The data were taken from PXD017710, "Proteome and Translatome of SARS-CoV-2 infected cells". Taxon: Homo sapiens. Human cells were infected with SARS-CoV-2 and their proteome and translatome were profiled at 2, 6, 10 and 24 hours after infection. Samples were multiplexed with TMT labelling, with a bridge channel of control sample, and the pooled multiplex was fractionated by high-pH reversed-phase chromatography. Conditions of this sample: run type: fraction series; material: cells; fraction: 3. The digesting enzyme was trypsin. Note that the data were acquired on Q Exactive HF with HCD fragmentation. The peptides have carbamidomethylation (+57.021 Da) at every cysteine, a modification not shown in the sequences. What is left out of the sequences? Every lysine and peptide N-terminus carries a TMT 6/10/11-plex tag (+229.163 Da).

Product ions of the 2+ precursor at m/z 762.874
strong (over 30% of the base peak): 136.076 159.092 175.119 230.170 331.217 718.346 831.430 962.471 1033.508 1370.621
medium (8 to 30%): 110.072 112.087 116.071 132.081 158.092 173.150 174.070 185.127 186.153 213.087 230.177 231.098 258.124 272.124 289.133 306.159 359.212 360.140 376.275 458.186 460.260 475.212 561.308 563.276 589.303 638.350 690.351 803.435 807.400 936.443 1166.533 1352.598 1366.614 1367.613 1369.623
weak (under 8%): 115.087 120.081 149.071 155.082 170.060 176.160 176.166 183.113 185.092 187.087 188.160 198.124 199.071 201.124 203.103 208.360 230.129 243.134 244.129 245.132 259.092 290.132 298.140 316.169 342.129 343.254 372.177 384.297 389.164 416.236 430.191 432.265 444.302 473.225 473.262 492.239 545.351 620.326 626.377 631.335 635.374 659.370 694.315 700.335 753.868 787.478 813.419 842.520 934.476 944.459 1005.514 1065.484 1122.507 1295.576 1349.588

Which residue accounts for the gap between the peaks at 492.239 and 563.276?
Measured gap 71.037 versus residue mass 71.037: a match to alanine (A).

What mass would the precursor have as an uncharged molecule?
Subtract 1.00728 from the m/z and multiply the result by 2: 1523.733 Da.

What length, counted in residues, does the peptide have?
Residue count: 10.

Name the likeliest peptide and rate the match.
ETEELMAWMR, 99%

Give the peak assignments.
112.087 [immonium R-NH3], 158.092 [y1-NH3], 159.092 [immonium W], 175.119 [y1], 203.103 [TE-CO internal], 213.087 [TE-H2O internal], 230.129 [AW-CO internal], 230.170 [tag ion], 231.098 [TE internal], 243.134 [EL internal], 245.132 [LM internal], 258.124 [AW internal], 259.092 [EE internal], 289.133 [y2-NH3], 306.159 [y2], 316.169 [LMA internal], 331.217 [a1], 342.129 [TEE-H2O internal], 359.212 [b1], 360.140 [TEE internal], 372.177 [EEL internal], 389.164 [MAW internal], 432.265 [a2], 460.260 [b2], 473.225 [TEEL internal], 475.212 [y3-NH3], 492.239 [y3], 561.308 [a3], 563.276 [y4], 589.303 [b3], 690.351 [a4], 694.315 [y5], 700.335 [b4-H2O], 718.346 [b4], 753.868 [precursor-H2O²⁺], 803.435 [a5], 807.400 [y6], 813.419 [b5-H2O], 831.430 [b5], 934.476 [a6], 936.443 [y7], 944.459 [b6-H2O], 962.471 [b6], 1005.514 [a7], 1033.508 [b7], 1065.484 [y8], 1166.533 [y9]

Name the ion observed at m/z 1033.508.
It is b7 at m/z 1033.508: the first 7 residues (ETEELMA), charge 1+.